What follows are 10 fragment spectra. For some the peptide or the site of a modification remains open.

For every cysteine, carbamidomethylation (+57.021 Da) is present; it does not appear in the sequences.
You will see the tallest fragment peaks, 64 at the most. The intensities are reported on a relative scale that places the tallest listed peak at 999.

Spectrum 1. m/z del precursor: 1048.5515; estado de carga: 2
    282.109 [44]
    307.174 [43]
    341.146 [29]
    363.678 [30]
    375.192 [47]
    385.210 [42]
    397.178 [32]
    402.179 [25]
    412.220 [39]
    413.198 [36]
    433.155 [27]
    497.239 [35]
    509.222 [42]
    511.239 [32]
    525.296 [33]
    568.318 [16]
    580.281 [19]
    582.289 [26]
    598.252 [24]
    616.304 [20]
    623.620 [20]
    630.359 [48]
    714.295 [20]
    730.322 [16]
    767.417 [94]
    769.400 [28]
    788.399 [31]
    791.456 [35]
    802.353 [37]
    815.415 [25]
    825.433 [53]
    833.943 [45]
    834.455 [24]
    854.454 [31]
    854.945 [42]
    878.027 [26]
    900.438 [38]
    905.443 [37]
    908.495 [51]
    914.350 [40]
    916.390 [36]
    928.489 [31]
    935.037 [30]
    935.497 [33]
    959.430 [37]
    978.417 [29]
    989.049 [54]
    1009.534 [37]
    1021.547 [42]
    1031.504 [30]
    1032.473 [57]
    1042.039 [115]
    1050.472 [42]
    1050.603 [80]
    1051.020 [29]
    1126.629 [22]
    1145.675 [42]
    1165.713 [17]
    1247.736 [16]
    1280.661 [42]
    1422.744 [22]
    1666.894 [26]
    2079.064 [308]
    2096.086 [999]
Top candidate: QTISNACGTIGLIHAIANNK, probability 0.90
Formula: C88H150N28O29S | Bond coverage: 6 of 19 | Order not fixed by the main ion series: Q1-S4, N5-I10, G11-I13, I16-A17, N18-K20
Identified fragments: 375.192 -> y3, 412.220 -> b4-18, 413.198 -> b4-17, 630.359 -> y6, 767.417 -> y7, 769.400 -> b15^2+, 825.433 -> y16-17^2+, 833.943 -> y16^2+, 916.390 -> b9-17, 1050.603 -> y10, 1666.894 -> y16

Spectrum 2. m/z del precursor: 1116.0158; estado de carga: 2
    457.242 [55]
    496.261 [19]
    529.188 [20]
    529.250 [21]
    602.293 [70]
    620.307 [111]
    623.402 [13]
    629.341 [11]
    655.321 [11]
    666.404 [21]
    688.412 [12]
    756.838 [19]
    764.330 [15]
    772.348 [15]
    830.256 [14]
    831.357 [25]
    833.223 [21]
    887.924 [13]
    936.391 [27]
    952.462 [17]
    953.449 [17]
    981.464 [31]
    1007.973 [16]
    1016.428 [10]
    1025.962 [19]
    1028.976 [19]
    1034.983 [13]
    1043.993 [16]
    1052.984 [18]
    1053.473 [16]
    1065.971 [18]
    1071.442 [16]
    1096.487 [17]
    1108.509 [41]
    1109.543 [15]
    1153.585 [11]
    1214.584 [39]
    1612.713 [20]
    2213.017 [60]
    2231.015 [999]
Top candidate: EAQKYPNAELAWCQEEHK, probability 0.60
Identified fragments: 457.242 -> b4, 602.293 -> b5-18, 620.307 -> b5, 772.348 -> b13-18^2+, 1016.428 -> y7, 2231.015 -> precursor

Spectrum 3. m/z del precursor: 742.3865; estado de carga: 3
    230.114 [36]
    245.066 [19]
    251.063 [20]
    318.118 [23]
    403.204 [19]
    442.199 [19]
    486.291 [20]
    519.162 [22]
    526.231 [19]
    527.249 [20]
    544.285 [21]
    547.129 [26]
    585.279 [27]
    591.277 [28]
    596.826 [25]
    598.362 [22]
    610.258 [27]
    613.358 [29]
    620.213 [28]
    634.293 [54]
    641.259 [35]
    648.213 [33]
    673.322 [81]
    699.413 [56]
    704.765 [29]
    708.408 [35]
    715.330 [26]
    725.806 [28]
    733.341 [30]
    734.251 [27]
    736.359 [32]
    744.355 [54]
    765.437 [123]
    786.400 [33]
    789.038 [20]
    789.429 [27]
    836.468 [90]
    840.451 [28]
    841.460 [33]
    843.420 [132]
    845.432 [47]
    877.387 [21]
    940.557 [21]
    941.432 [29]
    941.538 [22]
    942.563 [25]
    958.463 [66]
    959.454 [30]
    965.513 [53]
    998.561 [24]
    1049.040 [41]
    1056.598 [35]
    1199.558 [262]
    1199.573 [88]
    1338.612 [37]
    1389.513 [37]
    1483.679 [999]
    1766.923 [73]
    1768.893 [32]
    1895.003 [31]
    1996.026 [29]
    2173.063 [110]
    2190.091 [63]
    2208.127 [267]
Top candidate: QTTQSSSLISHDQITPTKPR, probability 0.90
Formula: C93H157N29O34 | Bond coverage: 9 of 19 | Order not fixed by the main ion series: S6-S10, H11-D12, Q13-I14, P16-R20
Identified fragments: 230.114 -> b2, 442.199 -> b4-17, 596.826 -> y10^2+, 598.362 -> y5, 634.293 -> b12-18^2+, 699.413 -> y6, 840.451 -> y15^2+, 940.557 -> y8, 1049.040 -> y19^2+, 1766.923 -> y16, 1895.003 -> y17, 1996.026 -> y18

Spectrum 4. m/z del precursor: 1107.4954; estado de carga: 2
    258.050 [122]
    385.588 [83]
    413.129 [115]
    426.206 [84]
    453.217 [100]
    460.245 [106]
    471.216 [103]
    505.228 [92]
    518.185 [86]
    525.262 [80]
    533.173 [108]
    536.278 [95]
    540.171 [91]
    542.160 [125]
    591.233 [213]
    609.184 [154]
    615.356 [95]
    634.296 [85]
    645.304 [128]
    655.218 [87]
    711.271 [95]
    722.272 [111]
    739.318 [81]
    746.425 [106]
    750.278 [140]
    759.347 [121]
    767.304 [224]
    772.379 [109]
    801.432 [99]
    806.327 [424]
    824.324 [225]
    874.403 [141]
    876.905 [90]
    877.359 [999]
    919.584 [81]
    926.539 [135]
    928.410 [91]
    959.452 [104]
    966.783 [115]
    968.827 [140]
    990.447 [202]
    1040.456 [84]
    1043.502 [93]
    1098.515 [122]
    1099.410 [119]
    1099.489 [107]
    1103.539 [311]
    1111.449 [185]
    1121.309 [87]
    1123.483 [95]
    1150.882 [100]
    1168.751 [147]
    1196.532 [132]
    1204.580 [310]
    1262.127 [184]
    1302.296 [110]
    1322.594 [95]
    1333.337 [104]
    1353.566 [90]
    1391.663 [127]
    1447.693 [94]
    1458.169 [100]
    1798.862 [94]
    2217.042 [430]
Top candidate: DTYCNLGWTLLATDADGDGR, probability 0.90
Formula: C93H140N26O35S | Bond coverage: 8 of 19 | Order not fixed by the main ion series: D1-C4, N5-L6, T13-R20
Identified fragments: 540.171 -> b4, 750.278 -> b6-17, 767.304 -> b6, 772.379 -> y15-17^2+, 806.327 -> y8, 824.324 -> b7, 877.359 -> y9, 990.447 -> y10, 1103.539 -> y11, 1111.449 -> b9, 1204.580 -> y12, 1447.693 -> y14

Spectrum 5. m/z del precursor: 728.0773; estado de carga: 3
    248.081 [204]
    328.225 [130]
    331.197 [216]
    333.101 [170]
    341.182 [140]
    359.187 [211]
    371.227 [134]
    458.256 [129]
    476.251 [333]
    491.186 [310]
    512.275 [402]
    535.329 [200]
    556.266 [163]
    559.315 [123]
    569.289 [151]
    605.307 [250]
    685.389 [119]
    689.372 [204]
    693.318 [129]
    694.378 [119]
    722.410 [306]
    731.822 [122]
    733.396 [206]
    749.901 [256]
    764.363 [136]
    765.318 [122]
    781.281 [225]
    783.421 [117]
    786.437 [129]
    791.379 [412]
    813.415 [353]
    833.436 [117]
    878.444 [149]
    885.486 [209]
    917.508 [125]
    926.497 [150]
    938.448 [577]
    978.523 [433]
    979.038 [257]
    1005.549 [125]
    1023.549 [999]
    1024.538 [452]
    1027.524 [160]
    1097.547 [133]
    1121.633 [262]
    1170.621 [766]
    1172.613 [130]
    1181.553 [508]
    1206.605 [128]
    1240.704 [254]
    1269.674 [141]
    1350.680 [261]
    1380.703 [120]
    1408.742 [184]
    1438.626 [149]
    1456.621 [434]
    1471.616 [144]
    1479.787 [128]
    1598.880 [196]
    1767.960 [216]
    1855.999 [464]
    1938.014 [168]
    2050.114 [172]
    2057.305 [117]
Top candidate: LLTSGIVTQVFPLHDTEALK, probability 0.90
Formula: C100H164N24O30 | Bond coverage: 9 of 19 | Order not fixed by the main ion series: G5-V7, T8-Q9, H14-K20
Identified fragments: 328.225 -> b3, 371.227 -> GIVT internal, 476.251 -> TQVF internal, 512.275 -> y9^2+, 693.318 -> PLHDTE internal, 722.410 -> precursor-17^3+, 749.901 -> y13^2+, 813.415 -> y7, 917.508 -> b17-18^2+, 926.497 -> y8, 978.523 -> y18^2+, 1005.549 -> y9-18, 1023.549 -> y9, 1170.621 -> y10, 1269.674 -> y11, 1380.703 -> y12-17, 1767.960 -> y16, 1938.014 -> y18-18

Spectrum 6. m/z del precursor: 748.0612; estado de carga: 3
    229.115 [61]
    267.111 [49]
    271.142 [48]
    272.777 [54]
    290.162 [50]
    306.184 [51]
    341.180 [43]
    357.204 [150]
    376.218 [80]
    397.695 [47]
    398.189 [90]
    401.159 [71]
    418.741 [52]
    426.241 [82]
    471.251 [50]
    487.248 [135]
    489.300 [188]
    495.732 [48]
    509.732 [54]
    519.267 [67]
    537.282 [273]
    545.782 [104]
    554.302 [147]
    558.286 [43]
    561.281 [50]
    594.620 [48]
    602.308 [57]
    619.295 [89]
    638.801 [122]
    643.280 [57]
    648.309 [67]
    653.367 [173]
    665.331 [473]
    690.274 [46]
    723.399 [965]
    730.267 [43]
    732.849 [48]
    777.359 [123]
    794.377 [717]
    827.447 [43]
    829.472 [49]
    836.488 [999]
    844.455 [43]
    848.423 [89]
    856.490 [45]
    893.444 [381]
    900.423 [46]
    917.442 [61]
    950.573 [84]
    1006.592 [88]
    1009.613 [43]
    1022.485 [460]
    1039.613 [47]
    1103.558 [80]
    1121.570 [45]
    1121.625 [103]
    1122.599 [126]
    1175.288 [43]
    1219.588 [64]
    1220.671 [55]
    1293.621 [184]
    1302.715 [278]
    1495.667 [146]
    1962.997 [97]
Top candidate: HTLGQQEVEVDGLIAYIAGTK, probability 0.99
Formula: C99H160N26O33 | Bond coverage: 12 of 20 | Order not fixed by the main ion series: H1-Q5, A15-Y16, A18-K21
Identified fragments: 376.218 -> y4, 397.695 -> b7^2+, 418.741 -> y8^2+, 489.300 -> y5, 519.267 -> b5-18, 537.282 -> b5, 561.281 -> b10^2+, 638.801 -> b12-17^2+, 648.309 -> b6-17, 665.331 -> b6, 723.399 -> y7, 777.359 -> b7-17, 794.377 -> b7, 836.488 -> y8, 844.455 -> y16-18^2+, 893.444 -> b8, 1006.592 -> y10, 1022.485 -> b9, 1103.558 -> b10-18, 1121.570 -> b10, 1121.625 -> y11, 1220.671 -> y12, 1293.621 -> b12

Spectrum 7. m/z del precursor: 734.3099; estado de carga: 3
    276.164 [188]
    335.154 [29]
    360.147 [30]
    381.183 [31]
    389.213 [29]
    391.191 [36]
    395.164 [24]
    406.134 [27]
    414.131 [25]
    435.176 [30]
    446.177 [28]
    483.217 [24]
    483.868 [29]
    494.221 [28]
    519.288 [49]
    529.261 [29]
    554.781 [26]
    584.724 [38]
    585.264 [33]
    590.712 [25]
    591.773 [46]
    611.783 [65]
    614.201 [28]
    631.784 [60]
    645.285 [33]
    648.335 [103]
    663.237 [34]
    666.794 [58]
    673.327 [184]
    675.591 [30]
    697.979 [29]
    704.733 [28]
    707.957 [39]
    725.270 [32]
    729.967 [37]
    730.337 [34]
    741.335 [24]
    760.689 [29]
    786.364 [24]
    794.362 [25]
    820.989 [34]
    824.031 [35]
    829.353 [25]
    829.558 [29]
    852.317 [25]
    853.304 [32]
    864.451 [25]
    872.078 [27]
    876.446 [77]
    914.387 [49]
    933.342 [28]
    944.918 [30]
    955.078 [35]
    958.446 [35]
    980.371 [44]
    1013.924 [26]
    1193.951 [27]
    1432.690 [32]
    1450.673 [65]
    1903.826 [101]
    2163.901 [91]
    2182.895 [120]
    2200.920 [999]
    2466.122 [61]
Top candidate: (pyro)-QGEDNSHTQDTEDLEKDTR, probability 0.99
Formula: C86H133N27O41 | Bond coverage: 11 of 18 | Order not fixed by the main ion series: Q1-E3, D4-S6, D10-E12, D13-L14
Identified fragments: 276.164 -> y2, 391.191 -> y3, 519.288 -> y4, 614.201 -> b6, 648.335 -> y5, 663.237 -> b12^2+, 666.794 -> y11-17^2+, 794.362 -> y13^2+, 829.353 -> y14-17^2+, 852.317 -> b8, 876.446 -> y7, 980.371 -> b9, 1013.924 -> b18^2+, 1450.673 -> y12, 1903.826 -> y16, 2200.920 -> precursor

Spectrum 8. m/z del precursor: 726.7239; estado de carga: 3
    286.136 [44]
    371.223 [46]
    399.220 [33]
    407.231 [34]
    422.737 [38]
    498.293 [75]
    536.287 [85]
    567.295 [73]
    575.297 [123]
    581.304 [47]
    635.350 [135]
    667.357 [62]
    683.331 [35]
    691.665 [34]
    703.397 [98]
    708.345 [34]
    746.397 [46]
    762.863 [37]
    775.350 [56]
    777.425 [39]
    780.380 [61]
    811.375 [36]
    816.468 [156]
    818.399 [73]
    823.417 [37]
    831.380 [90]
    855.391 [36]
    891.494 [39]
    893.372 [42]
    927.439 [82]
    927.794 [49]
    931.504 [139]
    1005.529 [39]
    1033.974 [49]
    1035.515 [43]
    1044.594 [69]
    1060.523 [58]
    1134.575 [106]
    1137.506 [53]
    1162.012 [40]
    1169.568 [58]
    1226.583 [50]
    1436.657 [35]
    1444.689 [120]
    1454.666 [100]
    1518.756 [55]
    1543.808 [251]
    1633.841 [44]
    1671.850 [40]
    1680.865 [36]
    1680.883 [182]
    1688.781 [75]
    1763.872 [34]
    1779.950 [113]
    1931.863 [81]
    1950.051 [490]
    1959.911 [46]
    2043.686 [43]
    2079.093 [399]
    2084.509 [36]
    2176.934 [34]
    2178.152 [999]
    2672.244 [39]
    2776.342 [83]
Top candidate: VEGIVHPTTAEIDLKEEIGK, probability 0.99
Formula: C96H160N24O33 | Bond coverage: 12 of 19 | Order not fixed by the main ion series: P7-A10, E16-K20
Identified fragments: 286.136 -> b3, 399.220 -> b4, 498.293 -> b5, 575.297 -> y5, 635.350 -> b6, 703.397 -> y6, 816.468 -> y7, 931.504 -> y8, 1005.529 -> b10, 1044.594 -> y9, 1134.575 -> b11, 1543.808 -> y14, 1680.883 -> y15, 1779.950 -> y16, 1950.051 -> y18, 2079.093 -> y19, 2178.152 -> precursor

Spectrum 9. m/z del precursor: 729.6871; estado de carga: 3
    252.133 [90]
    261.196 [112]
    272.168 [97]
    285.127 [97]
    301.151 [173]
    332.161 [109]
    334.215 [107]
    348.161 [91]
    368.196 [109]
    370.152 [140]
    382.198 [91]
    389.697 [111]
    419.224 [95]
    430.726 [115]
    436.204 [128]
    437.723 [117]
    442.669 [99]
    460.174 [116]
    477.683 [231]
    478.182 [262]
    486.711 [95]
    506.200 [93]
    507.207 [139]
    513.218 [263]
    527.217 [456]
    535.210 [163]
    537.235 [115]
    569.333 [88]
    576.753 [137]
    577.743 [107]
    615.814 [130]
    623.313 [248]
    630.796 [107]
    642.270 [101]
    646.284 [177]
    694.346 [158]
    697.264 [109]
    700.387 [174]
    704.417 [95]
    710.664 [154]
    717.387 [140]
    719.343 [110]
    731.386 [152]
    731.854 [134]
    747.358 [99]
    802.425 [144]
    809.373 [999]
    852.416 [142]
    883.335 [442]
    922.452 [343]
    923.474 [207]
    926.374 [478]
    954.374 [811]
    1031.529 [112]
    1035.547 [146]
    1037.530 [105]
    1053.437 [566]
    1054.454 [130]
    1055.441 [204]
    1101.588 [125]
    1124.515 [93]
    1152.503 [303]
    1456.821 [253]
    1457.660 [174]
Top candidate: DGSHHYEGAVVILDAGAQYGK, probability 0.90
Formula: C96H143N27O32 | Bond coverage: 9 of 20 | Order not fixed by the main ion series: D1-Y6, E7-G8, G16-K21
Identified fragments: 477.683 -> b9^2+, 478.182 -> b9^2+ isotope, 527.217 -> b10^2+, 576.753 -> b11^2+, 623.313 -> y6, 694.346 -> y7, 697.264 -> b6, 747.358 -> b14^2+, 809.373 -> y8, 883.335 -> b8, 922.452 -> y9, 926.374 -> a9, 954.374 -> b9, 1035.547 -> y10, 1053.437 -> b10, 1152.503 -> b11

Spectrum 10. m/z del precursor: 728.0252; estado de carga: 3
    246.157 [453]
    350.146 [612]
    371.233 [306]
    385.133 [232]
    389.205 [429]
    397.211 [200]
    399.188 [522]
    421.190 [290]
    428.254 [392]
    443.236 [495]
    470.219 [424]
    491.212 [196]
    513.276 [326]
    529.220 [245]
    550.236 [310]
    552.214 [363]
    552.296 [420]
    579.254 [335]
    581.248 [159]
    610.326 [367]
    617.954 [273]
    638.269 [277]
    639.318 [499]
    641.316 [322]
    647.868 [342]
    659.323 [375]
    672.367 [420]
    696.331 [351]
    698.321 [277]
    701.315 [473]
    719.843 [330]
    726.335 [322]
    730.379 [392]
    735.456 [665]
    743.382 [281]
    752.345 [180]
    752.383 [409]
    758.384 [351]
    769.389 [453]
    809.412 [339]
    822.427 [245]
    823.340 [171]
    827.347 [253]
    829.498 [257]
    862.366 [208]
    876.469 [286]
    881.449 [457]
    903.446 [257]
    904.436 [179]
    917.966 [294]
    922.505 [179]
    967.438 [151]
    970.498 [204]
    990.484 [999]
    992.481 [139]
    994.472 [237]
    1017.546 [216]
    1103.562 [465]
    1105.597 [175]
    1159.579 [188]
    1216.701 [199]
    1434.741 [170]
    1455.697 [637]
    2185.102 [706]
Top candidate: YWAEISDTIISGTFHQWK, probability 0.90
Formula: C103H144N24O29 | Bond coverage: 6 of 17 | Order not fixed by the main ion series: Y1-W2, I5-I9, G12-K18
Identified fragments: 350.146 -> b2, 421.190 -> b3, 550.236 -> b4, 552.296 -> y9^2+, 881.449 -> y15^2+, 903.446 -> y7, 990.484 -> y8, 1103.562 -> y9

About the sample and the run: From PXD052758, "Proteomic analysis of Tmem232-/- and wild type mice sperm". Derived from Mus musculus. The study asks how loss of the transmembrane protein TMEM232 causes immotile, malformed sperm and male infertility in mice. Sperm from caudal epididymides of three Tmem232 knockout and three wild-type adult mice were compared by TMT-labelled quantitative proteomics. Digested with trypsin. Spectrometer: timsTOF Pro. Processing: isotope clusters collapsed and converted to charge 1; other peaks left as measured.